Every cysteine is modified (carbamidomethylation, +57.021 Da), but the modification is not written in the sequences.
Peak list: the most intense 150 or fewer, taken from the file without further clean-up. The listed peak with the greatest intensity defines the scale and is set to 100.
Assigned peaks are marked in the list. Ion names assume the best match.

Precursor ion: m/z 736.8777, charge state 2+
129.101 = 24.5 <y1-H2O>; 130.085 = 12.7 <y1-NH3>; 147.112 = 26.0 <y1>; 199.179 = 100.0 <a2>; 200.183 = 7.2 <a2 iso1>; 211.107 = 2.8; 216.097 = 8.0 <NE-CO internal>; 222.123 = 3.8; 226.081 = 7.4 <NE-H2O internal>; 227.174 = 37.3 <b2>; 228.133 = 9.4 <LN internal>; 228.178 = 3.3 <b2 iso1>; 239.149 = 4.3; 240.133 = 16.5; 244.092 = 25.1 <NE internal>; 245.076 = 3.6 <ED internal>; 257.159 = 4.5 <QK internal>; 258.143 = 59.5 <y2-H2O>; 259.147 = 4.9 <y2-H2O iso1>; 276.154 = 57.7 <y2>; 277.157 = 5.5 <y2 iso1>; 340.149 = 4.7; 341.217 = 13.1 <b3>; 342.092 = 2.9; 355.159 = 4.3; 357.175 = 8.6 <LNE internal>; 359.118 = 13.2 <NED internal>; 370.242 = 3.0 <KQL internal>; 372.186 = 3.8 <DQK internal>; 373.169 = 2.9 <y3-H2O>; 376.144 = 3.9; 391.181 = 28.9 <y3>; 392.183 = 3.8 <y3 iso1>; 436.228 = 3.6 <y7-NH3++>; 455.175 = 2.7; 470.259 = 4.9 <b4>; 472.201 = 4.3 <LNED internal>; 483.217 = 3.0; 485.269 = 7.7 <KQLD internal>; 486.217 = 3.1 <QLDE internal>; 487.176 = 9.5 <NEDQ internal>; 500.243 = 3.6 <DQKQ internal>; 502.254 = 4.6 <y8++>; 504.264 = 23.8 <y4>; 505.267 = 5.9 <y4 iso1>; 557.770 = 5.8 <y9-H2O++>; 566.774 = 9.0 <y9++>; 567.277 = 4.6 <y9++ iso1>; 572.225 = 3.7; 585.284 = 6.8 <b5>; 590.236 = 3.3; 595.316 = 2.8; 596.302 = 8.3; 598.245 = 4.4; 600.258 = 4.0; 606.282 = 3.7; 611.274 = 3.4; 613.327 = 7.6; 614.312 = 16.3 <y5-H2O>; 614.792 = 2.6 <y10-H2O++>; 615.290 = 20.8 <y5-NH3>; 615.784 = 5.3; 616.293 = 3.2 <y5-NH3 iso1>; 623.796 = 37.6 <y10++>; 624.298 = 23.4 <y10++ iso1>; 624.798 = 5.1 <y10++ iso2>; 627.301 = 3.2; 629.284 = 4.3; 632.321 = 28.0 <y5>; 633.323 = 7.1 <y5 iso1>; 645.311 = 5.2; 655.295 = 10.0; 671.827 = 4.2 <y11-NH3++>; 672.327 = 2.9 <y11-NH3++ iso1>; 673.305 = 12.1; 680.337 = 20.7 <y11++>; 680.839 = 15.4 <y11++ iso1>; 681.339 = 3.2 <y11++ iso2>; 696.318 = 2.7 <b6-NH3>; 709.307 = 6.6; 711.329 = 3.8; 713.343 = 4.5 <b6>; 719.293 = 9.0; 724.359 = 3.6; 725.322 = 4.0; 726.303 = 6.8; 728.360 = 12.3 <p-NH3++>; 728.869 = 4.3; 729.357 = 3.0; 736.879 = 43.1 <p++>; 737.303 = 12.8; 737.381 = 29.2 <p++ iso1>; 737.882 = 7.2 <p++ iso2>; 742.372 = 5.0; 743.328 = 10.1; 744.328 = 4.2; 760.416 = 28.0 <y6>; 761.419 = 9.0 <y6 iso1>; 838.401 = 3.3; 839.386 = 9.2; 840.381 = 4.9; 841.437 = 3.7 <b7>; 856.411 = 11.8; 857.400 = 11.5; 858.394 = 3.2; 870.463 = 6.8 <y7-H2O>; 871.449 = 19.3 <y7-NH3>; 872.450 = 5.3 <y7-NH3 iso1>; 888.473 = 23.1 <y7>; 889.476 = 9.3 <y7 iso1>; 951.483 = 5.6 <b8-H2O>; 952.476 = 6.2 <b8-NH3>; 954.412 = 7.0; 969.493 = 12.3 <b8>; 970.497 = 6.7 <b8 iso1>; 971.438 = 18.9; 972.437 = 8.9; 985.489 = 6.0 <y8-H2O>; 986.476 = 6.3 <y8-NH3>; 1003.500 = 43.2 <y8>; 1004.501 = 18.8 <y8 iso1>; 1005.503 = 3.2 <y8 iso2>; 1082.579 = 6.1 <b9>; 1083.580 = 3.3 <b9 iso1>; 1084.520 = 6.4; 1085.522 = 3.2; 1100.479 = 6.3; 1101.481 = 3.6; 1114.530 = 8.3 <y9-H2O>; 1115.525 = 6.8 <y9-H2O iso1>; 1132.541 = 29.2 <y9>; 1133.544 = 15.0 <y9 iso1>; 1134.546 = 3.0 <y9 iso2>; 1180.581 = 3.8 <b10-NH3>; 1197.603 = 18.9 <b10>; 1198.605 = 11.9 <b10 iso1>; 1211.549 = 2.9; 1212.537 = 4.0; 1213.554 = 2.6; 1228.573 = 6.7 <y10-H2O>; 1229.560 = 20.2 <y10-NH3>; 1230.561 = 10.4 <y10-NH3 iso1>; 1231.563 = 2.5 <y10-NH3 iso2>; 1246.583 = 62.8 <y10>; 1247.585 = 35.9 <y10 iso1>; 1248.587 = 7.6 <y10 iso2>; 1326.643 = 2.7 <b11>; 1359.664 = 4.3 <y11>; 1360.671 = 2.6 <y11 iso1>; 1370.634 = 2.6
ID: LLNEDQKQLDEK
Confidence in the match: firm, 99%
Molecular formula: C62H105N17O24
Calculated mass: 1471.7518 Da
Mass error: -7.5 ppm
Bond coverage: 11 of 11
Organism: Flavobacterium johnsoniae
Observed mass: 1471.741 Da

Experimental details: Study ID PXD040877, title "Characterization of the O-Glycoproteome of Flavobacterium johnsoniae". The sample originates from Flavobacterium johnsoniae UW101. Recorded for this sample: strain: UW101; material: soluble fraction; extract: SDS-PAGE gel bands, trypsin digest. Proteins were proteolysed with trypsin. The mass spectrometer used for acquisition was Orbitrap Fusion Lumos.